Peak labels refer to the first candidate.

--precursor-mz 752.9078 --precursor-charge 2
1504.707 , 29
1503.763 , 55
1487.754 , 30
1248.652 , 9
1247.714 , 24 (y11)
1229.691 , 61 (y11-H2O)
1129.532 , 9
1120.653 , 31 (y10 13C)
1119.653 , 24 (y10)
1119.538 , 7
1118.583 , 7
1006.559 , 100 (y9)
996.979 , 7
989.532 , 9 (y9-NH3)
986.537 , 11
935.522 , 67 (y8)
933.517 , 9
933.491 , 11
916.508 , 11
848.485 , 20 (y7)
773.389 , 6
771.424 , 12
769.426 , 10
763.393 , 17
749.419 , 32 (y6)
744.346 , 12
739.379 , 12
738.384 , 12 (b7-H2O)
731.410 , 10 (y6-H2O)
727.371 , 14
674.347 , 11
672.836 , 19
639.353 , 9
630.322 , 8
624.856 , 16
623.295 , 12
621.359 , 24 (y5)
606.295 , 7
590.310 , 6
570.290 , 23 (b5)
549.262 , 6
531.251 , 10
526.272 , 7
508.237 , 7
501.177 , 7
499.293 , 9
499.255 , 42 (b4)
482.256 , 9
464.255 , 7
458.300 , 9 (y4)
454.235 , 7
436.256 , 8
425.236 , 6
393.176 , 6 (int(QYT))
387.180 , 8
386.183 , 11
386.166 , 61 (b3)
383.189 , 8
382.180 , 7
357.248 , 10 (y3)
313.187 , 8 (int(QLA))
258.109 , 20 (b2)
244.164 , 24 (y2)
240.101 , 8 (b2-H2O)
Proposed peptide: (cam)-AEQLASVQYTLPK
Match probability: 0.70
Lower-ranked matches: none of these - 0.30
Observed mass: 1503.801 Da

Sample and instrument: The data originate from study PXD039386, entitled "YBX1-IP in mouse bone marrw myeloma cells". organism=Mus musculus. Protein digestion was performed with trypsin. MS2 spectra: CID, acquired on Q Exactive HF.